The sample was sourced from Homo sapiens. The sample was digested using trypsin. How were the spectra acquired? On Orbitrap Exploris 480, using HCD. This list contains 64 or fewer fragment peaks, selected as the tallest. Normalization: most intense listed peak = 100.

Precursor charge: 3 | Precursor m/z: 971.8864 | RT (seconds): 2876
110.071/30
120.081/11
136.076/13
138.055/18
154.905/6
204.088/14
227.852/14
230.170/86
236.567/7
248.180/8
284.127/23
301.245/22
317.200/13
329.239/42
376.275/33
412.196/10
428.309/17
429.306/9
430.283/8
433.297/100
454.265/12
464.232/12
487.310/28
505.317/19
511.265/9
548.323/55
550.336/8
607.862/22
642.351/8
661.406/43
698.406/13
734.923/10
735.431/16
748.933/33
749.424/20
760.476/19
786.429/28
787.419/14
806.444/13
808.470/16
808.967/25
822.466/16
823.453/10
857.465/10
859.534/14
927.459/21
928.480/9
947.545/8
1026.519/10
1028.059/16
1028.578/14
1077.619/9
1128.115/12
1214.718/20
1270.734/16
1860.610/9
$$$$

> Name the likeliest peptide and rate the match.
[TMT6plex]-VVGGEDAK[TMT6plex]PGQFPWQVVLN[Deamidated]GK[TMT6plex] (99%)

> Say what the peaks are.
120.081: immonium F | 230.170: tag ion | 301.245: a1 | 329.239: b1 | 376.275: y1 | 412.196: int. PWQ | 428.309: b2 | 429.306: int. AK[TMT6plex] | 430.283: y6++ | 433.297: y2 | 511.265: int. PWQV | 548.323: y3 | 607.862: b8++ | 661.406: y4 | 748.933: b11++ | 760.476: y5 | 786.429: b6 | 822.466: b12++ | 857.465: b7 | 859.534: y6 | 1028.059: b15++ | 1214.718: b8 | 1270.734: y9

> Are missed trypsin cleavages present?
Count: 0.

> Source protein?
Coagulation factor IX (F9, P00740), residues 227 to 247.

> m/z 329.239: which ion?
The peak at m/z 329.239 is b1: the first residue (V), charge 1+.